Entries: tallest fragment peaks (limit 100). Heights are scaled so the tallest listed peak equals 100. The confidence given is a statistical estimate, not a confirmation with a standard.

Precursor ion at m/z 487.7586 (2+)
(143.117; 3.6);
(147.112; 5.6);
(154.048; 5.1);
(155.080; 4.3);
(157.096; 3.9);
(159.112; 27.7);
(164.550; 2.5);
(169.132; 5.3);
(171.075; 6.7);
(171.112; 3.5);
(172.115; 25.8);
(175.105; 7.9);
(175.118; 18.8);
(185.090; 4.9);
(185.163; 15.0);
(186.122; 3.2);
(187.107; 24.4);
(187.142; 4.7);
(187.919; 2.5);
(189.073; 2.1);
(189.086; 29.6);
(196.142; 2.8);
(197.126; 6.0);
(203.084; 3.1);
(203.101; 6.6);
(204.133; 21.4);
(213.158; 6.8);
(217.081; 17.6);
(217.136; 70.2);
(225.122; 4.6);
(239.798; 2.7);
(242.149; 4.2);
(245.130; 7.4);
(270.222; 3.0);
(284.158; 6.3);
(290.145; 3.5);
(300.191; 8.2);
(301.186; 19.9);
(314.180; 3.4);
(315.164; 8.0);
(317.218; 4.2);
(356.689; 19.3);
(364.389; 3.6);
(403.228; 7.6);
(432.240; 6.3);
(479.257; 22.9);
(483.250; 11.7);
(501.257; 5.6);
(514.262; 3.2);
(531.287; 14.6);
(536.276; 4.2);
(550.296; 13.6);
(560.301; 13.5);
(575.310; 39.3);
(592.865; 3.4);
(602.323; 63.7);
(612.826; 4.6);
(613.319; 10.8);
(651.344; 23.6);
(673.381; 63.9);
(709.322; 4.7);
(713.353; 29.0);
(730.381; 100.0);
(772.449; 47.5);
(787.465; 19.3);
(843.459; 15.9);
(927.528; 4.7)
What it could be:
1. MLQAQLDR [confident, 99%]
PTMs: none
Error: +1.2 ppm
Explained intensity: 36%
Bonds covered: 7 of 7
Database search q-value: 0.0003
Protein match: Stalled ribosome sensor GCN1 (GCN1, Q92616)
Measured neutral mass: 973.503 Da
Termini: one end was not made by the enzyme
Peak assignments:
y1: 175.118
a2: 217.136
b2: 245.130
y2: 290.145
y6-H2O²⁺: 356.689
y3: 403.228
y4-NH3: 514.262
y4: 531.287
y5: 602.323
y6-NH3: 713.353
y6: 730.381
y7: 843.459

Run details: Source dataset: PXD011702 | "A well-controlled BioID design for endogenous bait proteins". Taxon: Homo sapiens. HCT116 cells, doxorubicin 1 µM and biotin 50 µM for 24 h, RIPA lysis, streptavidin bead enrichment of biotinylated proteins, on-bead trypsin digestion, label-free LC-MS/MS on Q Exactive (HCD). Conditions of this sample: strain: HCT116; material: cells; treatment: doxorubicin and biotin; dose: doxorubicin 1 µM; biotin 50 µM; time: 24 h; medium: McCoy's 5A with dialyzed FBS; extract: streptavidin enrichment of biotinylated proteins. The protease used was trypsin. Mass spectrometer used: Q Exactive. Multiply charged fragments may be listed at their singly charged m/z, since the data were charge-deconvoluted.